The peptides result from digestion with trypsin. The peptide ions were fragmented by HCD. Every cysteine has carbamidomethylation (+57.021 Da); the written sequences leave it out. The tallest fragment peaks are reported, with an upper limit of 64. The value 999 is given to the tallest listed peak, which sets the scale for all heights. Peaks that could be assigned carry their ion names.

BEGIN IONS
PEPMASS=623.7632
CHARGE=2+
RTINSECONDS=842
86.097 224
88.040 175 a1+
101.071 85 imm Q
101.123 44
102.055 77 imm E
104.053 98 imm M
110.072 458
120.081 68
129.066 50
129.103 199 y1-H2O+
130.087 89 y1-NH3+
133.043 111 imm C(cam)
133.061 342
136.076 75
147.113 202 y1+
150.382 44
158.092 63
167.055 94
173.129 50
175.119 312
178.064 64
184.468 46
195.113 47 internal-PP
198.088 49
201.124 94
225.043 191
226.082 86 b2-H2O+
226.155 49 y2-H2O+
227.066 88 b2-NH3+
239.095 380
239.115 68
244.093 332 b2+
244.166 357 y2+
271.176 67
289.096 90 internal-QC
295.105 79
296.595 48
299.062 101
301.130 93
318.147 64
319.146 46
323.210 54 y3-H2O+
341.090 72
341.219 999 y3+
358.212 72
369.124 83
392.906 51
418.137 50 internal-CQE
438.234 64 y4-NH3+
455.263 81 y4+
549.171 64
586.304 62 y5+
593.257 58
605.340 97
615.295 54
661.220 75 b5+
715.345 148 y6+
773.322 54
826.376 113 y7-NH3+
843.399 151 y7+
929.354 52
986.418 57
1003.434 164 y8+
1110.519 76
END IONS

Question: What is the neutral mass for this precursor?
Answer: It is 1245.512 Da, since (m/z − 1.00728) × 2 gives that value.

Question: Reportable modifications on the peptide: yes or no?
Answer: Nope.

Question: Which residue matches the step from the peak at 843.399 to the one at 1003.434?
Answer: The residue matching the gap of 160.035 is cysteine (C) with carbamidomethylation, residue mass 160.031.

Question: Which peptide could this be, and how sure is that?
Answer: DQCQEMNPPK
Chance of being right: 0.99

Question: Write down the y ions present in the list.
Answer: y1, y2, y3, y4, y5, y6, y7 and y8.

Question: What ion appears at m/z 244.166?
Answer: You are looking at y2+ at m/z 244.166, which corresponds to the last 2 residues (PK), charge 1+.

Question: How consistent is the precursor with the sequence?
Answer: The theoretical m/z is 623.7632, which gives an error of 0.0 ppm.